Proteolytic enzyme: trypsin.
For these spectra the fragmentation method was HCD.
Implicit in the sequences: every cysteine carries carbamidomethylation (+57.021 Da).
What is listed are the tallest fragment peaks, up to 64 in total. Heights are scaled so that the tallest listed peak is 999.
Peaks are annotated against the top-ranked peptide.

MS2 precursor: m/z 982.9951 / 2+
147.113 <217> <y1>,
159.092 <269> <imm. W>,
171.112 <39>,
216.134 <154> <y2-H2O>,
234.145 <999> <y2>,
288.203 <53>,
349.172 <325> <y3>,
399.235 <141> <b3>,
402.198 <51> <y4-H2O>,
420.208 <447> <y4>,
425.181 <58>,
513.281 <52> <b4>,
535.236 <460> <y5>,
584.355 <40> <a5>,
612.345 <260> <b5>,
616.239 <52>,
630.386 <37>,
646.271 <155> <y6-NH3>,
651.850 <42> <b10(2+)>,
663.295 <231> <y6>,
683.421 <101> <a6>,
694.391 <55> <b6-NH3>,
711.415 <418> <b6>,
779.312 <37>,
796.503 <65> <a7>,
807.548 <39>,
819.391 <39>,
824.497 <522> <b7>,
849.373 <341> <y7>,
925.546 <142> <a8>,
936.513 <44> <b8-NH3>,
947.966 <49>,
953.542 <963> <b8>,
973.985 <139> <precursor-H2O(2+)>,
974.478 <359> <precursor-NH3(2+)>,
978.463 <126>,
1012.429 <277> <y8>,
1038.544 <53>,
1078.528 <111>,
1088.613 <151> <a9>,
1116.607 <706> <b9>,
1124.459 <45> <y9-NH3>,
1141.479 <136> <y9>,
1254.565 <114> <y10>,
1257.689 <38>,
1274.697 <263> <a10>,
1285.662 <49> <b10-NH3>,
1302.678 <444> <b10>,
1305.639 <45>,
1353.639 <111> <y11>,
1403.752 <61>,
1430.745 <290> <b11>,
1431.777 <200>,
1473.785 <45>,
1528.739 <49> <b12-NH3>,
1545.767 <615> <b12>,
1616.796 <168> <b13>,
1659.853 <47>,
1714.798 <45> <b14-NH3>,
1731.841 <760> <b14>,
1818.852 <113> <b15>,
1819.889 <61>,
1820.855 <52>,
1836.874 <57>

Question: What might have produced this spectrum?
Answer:
- RIENVVLEYWQDADSK (fairly high)

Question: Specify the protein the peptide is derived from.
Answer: Dys protein (dys, Q6MKN9, Bdellovibrio bacteriovorus), residues 124 to 139.